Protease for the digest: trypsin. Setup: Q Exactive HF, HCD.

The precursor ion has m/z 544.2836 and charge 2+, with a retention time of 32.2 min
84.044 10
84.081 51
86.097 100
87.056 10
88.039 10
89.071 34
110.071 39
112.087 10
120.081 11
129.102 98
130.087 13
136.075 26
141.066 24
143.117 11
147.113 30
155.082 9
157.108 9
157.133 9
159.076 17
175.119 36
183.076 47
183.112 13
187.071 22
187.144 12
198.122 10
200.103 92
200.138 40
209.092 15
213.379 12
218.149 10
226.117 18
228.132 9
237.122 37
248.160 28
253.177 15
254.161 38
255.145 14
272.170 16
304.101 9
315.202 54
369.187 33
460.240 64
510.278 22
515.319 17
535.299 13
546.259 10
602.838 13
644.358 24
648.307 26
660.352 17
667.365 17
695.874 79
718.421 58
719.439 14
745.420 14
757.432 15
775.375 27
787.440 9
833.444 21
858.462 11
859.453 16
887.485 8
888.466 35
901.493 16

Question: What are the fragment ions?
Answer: 147.113 [y(1)] | 218.149 [y(2)] | 315.202 [y(3)] | 515.319 [y(5)] | 644.358 [y(6)] | 757.432 [y(7)] | 901.493 [y(9)] | 187.071 [b(2)] | 129.102 [y(1)-H2O] | 130.087 [y(1)-NH3] | 200.138 [y(2)-H2O] | 159.076 [a(2)] | 84.044 [imm E-H2O] | 84.081 [imm K-NH3] | 86.097 [imm L/I] | 88.039 [imm D]

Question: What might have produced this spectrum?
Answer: ADGSLESLPAK
Estimated confidence: 0.99

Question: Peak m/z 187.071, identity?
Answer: m/z 187.071, ion b(2), the first 2 residues (AD), charge 1+.

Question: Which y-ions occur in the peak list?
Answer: y1, y2, y3, y5, y6, y7 and y9.

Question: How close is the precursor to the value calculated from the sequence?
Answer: The mass error is -2.8 ppm, as the calculated m/z is 544.2851.